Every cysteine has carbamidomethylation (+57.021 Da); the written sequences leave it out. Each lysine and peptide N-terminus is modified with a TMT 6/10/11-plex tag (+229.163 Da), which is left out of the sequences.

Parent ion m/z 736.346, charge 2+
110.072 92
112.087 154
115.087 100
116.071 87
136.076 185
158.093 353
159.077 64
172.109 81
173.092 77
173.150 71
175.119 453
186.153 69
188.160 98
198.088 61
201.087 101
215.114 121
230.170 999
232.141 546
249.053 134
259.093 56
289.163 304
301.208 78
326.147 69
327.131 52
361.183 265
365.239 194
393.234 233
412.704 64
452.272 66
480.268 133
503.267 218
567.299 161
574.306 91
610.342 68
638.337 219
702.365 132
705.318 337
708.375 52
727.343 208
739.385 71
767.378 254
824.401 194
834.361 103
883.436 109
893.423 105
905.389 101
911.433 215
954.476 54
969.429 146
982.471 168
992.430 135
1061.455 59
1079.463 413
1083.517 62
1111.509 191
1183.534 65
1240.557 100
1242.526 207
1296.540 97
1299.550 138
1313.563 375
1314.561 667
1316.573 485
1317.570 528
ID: YSSAEGSAEEGR (confident)
Molecular formula: C57[13C]4H95N16[15N]O25 | Explained intensity: 62% | Backbone bonds with an ion: 11 of 11 | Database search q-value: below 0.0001 | Measured neutral mass: 1470.677 Da
Fragment annotation:
110.072 92 none
112.087 154 R-NH3 immonium
115.087 100 none
116.071 87 none
136.076 185 Y immonium
158.093 353 y1-NH3
159.077 64 internal-SA
172.109 81 none
173.092 77 internal-AE-CO
173.150 71 none
175.119 453 y1
186.153 69 none
188.160 98 none
198.088 61 none
201.087 101 internal-AE
215.114 121 y2-NH3
230.170 999 tag ion
232.141 546 y2
249.053 134 none
259.093 56 internal-EE
289.163 304 none
301.208 78 none
326.147 69 none
327.131 52 none
361.183 265 y3
365.239 194 a1
393.234 233 b1
412.704 64 none
452.272 66 a2
480.268 133 b2
503.267 218 none
567.299 161 b3
574.306 91 none
610.342 68 a4
638.337 219 b4
702.365 132 none
705.318 337 y7
708.375 52 none
727.343 208 precursor-H2O(2+)
739.385 71 a5
767.378 254 b5
824.401 194 b6
834.361 103 y8
883.436 109 a7
893.423 105 b7-H2O
905.389 101 y9
911.433 215 b7
954.476 54 a8
969.429 146 none
982.471 168 b8
992.430 135 y10
1061.455 59 y11-H2O
1079.463 413 y11
1083.517 62 a9
1111.509 191 b9
1183.534 65 none
1240.557 100 b10
1242.526 207 none
1296.540 97 none
1299.550 138 none
1313.563 375 none
1314.561 667 none
1316.573 485 none
1317.570 528 none

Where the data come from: The sample is from Drosophila melanogaster. The sample: extract: iPOND streptavidin pull-down of EdU-labelled nascent chromatin; multiplexed conditions: EdU pulse and thymidine chase replicates. The sample was digested using trypsin. MS2 fragmentation method: HCD.